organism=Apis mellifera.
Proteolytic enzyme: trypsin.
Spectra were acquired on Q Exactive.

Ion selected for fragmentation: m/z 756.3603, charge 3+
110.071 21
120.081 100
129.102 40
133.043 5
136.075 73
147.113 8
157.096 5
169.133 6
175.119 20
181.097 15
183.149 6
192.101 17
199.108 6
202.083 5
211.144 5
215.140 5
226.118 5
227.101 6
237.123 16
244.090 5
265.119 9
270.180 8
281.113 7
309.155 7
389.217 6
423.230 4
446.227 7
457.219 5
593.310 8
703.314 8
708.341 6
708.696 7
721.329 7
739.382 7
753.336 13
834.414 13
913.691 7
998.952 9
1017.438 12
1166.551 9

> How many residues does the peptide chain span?
It has 19 residues.

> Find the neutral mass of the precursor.
Computed: 2266.059 Da. Method: (m/z − 1.00728) × 3.

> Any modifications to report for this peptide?
Yes, the peptide is modified: carbamidomethylation on C14.

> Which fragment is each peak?
imm F at 120.081, imm Y at 136.075, y1-H2O+ at 129.102, imm H at 110.071, a2+ at 237.123, y6+ at 753.336, b7+ at 834.414, y8+ at 1017.438, b2+ at 265.119, y5+ at 593.310, b6-H2O+ at 703.314, y1+ at 147.113, y4+ at 446.227, b6+ at 721.329, int IP-CO at 183.149, y3+ at 389.217, int FATH at 457.219, int IP at 211.144, int GV at 157.096, imm C(cam) at 133.043

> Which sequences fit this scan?
YTFATHIPGVYTYC(+57.02)FGNQK - high

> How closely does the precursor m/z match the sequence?
Compared with the calculated m/z (756.3579), the error amounts to +3.2 ppm.

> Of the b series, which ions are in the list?
b2, b6 and b7.

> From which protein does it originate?
Transmembrane emp24 domain-containing protein (552602, A0A7M7GTG7), residues 79 to 97.